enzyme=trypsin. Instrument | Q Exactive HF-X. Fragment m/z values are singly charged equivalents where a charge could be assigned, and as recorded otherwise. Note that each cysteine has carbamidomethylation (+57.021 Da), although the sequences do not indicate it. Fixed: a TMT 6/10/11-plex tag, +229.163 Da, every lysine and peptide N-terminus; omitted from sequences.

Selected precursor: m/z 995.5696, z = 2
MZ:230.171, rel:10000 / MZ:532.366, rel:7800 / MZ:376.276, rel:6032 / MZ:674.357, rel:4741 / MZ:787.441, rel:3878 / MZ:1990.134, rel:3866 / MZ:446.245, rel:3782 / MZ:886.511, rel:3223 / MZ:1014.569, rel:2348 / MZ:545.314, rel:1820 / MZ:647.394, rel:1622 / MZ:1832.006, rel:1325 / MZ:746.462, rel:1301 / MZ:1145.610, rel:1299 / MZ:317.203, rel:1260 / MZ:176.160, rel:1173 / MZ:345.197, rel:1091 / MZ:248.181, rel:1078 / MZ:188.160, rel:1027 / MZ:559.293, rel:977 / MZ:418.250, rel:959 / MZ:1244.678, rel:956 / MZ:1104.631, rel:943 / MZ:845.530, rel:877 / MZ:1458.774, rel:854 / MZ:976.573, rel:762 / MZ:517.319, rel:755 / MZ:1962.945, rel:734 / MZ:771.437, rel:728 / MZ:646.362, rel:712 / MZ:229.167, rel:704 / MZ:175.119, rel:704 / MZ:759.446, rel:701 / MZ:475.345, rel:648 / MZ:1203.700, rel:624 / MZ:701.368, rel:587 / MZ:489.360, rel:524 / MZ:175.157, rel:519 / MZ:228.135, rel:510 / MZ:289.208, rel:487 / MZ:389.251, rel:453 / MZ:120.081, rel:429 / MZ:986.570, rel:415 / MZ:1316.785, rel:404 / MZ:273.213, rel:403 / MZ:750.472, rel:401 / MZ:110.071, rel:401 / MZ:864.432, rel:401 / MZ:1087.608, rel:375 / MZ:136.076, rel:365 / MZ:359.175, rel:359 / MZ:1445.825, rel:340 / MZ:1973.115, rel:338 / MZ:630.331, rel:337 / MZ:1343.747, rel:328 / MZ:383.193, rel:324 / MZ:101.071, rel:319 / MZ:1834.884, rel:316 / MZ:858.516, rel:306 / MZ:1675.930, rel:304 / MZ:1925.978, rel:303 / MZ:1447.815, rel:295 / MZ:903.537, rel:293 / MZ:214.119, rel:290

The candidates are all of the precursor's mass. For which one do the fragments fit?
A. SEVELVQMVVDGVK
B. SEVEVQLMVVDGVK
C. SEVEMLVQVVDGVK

A, that is, SEVELVQMVVDGVK. Totals of matched b and y ions: 22 for A, 18 for B and 16 for C.

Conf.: very strong
Assignments:
- 376.28: y1
- 475.35: y2
- 532.37: y3
- 647.39: y4
- 746.46: y5
- 845.53: y6
- 976.57: y7
- 1104.63: y8
- 1203.70: y9
- 1316.79: y10
- 1445.83: y11
- 317.20: b1
- 446.25: b2
- 545.31: b3
- 674.36: b4
- 787.44: b5
- 886.51: b6
- 1014.57: b7
- 1145.61: b8
- 1244.68: b9
- 1343.75: b10
- 1458.77: b11
- 1087.61: y8-NH3
- 289.21: a1
- 418.25: a2
- 517.32: a3
- 646.36: a4
- 759.45: a5
- 858.52: a6
- 986.57: prec-H2O 2+
- 1990.13: prec
- 228.14: VQ internal
- 359.18: VQM internal
- 101.07: immonium Q
- 230.17: whole tag